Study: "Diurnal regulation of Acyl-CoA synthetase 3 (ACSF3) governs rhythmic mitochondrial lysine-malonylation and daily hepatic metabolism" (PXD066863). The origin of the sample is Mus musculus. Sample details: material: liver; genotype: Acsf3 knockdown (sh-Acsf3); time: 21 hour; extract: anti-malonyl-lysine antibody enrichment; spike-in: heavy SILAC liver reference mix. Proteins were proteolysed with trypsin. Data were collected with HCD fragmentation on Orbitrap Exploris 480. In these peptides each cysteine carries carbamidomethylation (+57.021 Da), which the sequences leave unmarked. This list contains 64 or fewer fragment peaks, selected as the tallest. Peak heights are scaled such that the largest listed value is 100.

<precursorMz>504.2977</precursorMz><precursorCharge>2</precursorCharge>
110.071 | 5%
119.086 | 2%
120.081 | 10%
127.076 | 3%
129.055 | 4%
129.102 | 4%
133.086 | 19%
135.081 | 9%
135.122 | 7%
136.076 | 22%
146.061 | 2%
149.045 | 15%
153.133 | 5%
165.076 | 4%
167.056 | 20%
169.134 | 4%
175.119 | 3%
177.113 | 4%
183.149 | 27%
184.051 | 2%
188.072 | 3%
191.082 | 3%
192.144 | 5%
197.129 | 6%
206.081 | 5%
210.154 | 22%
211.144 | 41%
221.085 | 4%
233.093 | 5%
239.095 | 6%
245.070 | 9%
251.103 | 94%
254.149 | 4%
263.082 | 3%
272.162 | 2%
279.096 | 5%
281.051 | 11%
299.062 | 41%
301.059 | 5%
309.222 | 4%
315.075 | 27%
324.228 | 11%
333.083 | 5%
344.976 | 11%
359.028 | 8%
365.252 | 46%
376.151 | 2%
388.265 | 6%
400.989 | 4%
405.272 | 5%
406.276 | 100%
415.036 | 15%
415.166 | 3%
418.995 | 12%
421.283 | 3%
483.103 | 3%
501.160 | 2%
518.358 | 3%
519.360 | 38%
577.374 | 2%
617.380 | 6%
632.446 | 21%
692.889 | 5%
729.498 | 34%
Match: DYPLIPVGK[Label:13C(6)], near certain
Modified residues: a heavy SILAC label on K9
Monoisotopic mass: 1006.5795 Da
Explained intensity: 62%
Neutral mass: 1006.581 Da
Residues the ladder does not order: D1-Y2
What each peak is: 153.133: y1, 210.154: y2, 309.222: y3, 406.276: y4, 519.360: y5, 632.446: y6, 729.498: y7, 365.252: y7(2+), 279.096: b2, 376.151: b3, 135.122: y1-H2O, 192.144: y2-H2O, 388.265: y4-H2O, 251.103: a2, 169.134: PV-CO internal, 183.149: PL-CO internal, 197.129: PV internal, 211.144: PL internal, 254.149: PVG internal, 324.228: PLI internal, 421.283: PLIP internal, 577.374: PLIPVG internal, 136.076: Imm-Y